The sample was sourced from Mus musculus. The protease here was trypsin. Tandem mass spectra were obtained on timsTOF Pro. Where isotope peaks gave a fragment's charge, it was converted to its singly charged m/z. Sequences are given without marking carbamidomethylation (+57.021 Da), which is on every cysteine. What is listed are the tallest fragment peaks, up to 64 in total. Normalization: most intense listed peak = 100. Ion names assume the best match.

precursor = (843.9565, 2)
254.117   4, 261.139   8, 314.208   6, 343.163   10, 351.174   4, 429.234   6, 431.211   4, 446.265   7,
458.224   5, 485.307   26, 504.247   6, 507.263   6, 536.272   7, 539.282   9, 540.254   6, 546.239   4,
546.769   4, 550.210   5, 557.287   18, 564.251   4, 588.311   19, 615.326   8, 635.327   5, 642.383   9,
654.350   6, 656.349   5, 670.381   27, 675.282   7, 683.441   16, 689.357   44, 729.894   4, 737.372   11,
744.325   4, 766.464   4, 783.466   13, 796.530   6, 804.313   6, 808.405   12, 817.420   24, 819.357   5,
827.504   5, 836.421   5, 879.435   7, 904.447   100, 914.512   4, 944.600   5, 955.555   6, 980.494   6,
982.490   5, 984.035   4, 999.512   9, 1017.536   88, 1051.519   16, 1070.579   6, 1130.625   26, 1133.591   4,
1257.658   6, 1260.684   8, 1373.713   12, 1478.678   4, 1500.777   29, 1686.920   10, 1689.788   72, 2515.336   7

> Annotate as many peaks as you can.
588.31	y5
689.36	y6
817.42	y7
904.45	y8
1017.54	y9
1130.63	y10
1373.71	y12
314.21	b3
429.23	b4
557.29	b5
670.38	b6
783.47	b7
999.51	y9-H2O
539.28	b5-H2O
642.38	a6
343.16	int. VDQ

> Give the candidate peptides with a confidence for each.
TLVDQILSQTANDLR
Chance of being right: 99%

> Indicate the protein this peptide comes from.
Tektin-1 (Tekt1, Q9DAJ2), residues 240 to 254.

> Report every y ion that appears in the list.
y5, y6, y7, y8, y9, y10 and y12.